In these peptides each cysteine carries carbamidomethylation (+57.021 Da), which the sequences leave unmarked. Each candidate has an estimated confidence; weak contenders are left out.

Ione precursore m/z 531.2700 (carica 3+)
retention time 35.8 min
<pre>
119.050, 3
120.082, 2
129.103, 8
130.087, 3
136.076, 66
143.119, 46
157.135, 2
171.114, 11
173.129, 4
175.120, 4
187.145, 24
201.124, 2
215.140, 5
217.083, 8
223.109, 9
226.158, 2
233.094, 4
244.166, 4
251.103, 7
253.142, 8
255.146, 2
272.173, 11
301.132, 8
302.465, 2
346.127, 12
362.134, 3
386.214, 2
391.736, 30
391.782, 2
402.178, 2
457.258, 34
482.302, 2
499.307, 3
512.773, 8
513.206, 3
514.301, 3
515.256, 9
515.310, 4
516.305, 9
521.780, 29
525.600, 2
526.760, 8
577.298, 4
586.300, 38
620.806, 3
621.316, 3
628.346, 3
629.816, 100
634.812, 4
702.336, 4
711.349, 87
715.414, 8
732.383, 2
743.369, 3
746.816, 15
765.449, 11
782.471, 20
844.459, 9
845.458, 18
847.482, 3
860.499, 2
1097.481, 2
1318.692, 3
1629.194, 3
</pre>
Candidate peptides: {"GIYSEEMPSVARPR": "confident, 99%"}
Modified residues: none | Molecular formula: C68H110N20O22S | Bond coverage: 9 of 13 | Source protein: UPF0606 protein KIAA1549 (KIAA1549, Q9HCM3) | Position in protein: 1798-1811 | Organism: Homo sapiens | Precursor neutral mass: 1590.788 Da | Stretches of unproven order: G1-I2, P8-V10, A11-R12
What each peak is:
  136.076 immonium Y
  143.119 a2
  171.114 b2
  175.120 y1
  217.083 internal SE
  223.109 internal YS-CO
  233.094 internal YS-H2O
  251.103 internal YS
  255.146 y2-NH3
  272.173 y2
  346.127 internal SEE
  391.736 y7^2
  457.258 y8^2
  499.307 y4
  512.773 y9-H2O^2
  521.780 y9^2
  525.600 prec-NH3^3
  577.298 y10-H2O^2
  586.300 y10^2
  620.806 y11-H2O^2
  629.816 y11^2
  702.336 y12-H2O^2
  711.349 y12^2
  782.471 y7

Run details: Material from Homo sapiens was analysed. Proteolysis: trypsin. How were the ions fragmented? By HCD.